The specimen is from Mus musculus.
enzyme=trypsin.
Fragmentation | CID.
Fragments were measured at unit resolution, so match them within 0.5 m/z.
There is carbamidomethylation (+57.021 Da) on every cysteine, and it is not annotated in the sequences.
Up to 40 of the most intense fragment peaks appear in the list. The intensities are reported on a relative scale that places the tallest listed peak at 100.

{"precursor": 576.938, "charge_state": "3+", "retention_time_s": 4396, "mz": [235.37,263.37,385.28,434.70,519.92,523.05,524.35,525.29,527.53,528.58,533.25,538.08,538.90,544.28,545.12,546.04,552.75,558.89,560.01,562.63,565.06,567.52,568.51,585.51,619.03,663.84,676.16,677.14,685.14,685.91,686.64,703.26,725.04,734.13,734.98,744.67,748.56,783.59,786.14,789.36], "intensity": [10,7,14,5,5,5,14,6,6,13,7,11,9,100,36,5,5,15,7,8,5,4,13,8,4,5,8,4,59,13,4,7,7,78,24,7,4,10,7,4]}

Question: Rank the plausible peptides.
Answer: YVDS(+79.97)EGHLYTVPIR (95%)

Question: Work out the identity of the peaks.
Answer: 544.28 is p-98(3+), 734.13 is y12(2+), 685.14 is y12-98(2+), 385.28 is y3, 528.58 is y9(2+), 568.51 is y5-17, 783.59 is y13(2+), 235.37 is a2, 585.51 is y5, 263.37 is b2, 434.70 is b7(2+), 748.56 is y6, 567.52 is y5-18

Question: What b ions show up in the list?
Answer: b2 and b7.

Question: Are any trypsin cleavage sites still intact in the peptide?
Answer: It has none.